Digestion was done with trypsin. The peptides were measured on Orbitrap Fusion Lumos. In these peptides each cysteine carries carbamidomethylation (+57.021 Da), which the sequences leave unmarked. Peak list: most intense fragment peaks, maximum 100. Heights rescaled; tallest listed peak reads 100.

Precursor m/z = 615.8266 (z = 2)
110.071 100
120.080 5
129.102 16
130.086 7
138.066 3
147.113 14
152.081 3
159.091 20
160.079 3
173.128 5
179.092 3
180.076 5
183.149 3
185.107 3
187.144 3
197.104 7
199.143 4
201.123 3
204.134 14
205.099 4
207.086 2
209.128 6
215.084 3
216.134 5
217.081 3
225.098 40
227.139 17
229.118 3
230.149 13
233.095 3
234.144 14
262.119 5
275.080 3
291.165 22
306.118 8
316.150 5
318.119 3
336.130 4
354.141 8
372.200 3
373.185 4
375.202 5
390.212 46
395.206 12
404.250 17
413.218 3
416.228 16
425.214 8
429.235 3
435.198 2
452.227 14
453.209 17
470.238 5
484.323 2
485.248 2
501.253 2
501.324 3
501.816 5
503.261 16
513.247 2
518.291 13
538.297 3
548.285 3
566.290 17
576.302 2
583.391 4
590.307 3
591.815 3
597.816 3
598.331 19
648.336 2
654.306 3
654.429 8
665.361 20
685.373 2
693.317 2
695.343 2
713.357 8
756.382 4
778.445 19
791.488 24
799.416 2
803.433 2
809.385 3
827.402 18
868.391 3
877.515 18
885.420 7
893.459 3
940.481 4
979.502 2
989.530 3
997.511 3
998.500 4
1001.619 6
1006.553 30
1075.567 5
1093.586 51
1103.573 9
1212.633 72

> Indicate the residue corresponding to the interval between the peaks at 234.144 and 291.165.
The gap equals 57.021 and corresponds to glycine (G), which has a residue mass of 57.021.

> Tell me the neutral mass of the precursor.
1229.639 Da; that is (m/z − 1.00728) times 2.

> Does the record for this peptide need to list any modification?
Negative.

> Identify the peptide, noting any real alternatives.
HSEVLFNLGSK (99%)

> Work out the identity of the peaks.
* 110.071 = immonium H
* 120.080 = immonium F
* 129.102 = y1-H2O
* 130.086 = y1-NH3
* 147.113 = y1
* 197.104 = a2
* 201.123 = int EV-CO
* 207.086 = b2-H2O
* 216.134 = y2-H2O
* 217.081 = int SE
* 225.098 = b2
* 229.118 = int EV
* 234.144 = y2
* 262.119 = int FN
* 291.165 = y3
* 316.150 = int SEV
* 336.130 = b3-H2O
* 354.141 = b3
* 375.202 = int LFN
* 404.250 = y4
* 425.214 = a4
* 429.235 = int SEVL
* 435.198 = b4-H2O
* 453.209 = b4
* 518.291 = y5
* 538.297 = y10-H2O++
* 548.285 = b5-H2O
* 566.290 = b5
* 648.336 = y6-NH3
* 665.361 = y6
* 695.343 = b6-H2O
* 713.357 = b6
* 778.445 = y7
* 809.385 = b7-H2O
* 827.402 = b7
* 877.515 = y8
* 940.481 = b8
* 979.502 = b9-H2O
* 989.530 = y9-NH3
* 997.511 = b9
* 1006.553 = y9
* 1075.567 = y10-H2O
* 1093.586 = y10

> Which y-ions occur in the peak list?
y1, y2, y3, y4, y5, y6, y7, y8, y9 and y10.

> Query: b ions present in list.
b2, b3, b4, b5, b6, b7, b8 and b9.

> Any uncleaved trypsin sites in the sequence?
Missed sites: 0.

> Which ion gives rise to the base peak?
What appears at m/z 110.071 is immonium H, namely the immonium ion of histidine.